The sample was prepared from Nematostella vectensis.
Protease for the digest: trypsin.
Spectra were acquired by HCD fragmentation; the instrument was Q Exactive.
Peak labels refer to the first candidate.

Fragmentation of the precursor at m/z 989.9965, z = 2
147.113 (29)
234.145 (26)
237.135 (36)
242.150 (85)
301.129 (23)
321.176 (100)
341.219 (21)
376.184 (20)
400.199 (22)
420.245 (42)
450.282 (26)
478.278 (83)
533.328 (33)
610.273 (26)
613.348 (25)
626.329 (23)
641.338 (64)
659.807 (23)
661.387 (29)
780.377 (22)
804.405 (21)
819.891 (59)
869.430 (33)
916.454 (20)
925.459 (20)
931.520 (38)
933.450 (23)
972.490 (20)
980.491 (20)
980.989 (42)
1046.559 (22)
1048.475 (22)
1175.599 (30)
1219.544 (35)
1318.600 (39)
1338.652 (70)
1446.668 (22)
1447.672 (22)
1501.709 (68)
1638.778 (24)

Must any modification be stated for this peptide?
No.

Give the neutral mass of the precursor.
Applying (m/z − 1.00728) × 2 yields 1977.978 Da.

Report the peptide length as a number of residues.
Number of residues: 17.

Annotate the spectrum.
y1: 147.113
y2: 234.145
int VH: 237.135
b2: 242.150
int HY: 301.129
y3: 321.176
b3: 341.219
int VHY: 400.199
y4: 420.245
a4: 450.282
b4: 478.278
y5: 533.328
b10++: 610.273
a5: 613.348
b5: 641.338
b11++: 659.807
y6: 661.387
b13++: 780.377
b6: 804.405
y14++: 819.891
y15++: 869.430
y9: 931.520
b7: 933.450
prec-H2O++: 980.989
y10: 1046.559
b8: 1048.475
y11: 1175.599
b10: 1219.544
b11: 1318.600
y12: 1338.652
b12: 1446.668
b12 M+1: 1447.672
y13: 1501.709
y14: 1638.778

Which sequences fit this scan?
LQVHYYEDGNVQLVSSK
Confidence: 99%

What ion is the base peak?
The identity of the m/z 321.176 peak is y3: the last 3 residues (SSK), charge 1+.